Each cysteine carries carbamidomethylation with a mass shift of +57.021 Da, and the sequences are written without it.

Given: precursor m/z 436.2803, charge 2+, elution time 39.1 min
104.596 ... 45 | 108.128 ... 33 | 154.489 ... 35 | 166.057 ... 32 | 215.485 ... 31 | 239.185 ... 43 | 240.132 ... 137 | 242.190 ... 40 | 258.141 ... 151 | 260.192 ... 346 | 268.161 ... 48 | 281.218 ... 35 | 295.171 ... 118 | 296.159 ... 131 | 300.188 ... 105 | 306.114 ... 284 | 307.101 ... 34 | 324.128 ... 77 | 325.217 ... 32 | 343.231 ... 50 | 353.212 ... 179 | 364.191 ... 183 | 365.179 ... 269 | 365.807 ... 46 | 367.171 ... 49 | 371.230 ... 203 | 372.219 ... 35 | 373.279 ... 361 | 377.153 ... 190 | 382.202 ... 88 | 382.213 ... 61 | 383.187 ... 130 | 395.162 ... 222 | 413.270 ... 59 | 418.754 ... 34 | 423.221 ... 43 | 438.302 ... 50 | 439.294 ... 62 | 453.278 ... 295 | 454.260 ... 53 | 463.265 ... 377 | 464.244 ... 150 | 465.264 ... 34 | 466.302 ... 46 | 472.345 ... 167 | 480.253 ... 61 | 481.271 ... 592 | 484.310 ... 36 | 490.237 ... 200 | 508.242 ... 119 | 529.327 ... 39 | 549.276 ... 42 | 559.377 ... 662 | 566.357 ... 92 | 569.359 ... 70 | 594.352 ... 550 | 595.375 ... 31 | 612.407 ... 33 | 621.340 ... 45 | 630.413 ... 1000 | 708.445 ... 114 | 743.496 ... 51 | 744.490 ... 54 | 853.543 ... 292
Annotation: y2 = 260.192, y3 = 373.279, y4 = 472.345, y5 = 559.377, y6 = 630.413, y7 = 743.496, y6-H2O = 612.407, b3-H2O = 295.171, b3-NH3 = 296.159, b4-H2O = 382.202, b4-NH3 = 383.187, b5-H2O = 481.271, b6-H2O = 594.352, int(ASV-H2O) = 240.132, int(ASV) = 258.141, int(SVI) = 300.188, int(SVIL) = 413.270
Possible peptides:
1. QLASVILK 0.99
Modifications: none | Calculated mass: 870.5539 Da | Precursor error: -8.9 ppm | Bond coverage: 6 of 7 | Source protein: Importin-9 (IPO9, Q96P70) | Protein positions: 75-82

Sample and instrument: The sample is from Homo sapiens. The digest was prepared with trypsin.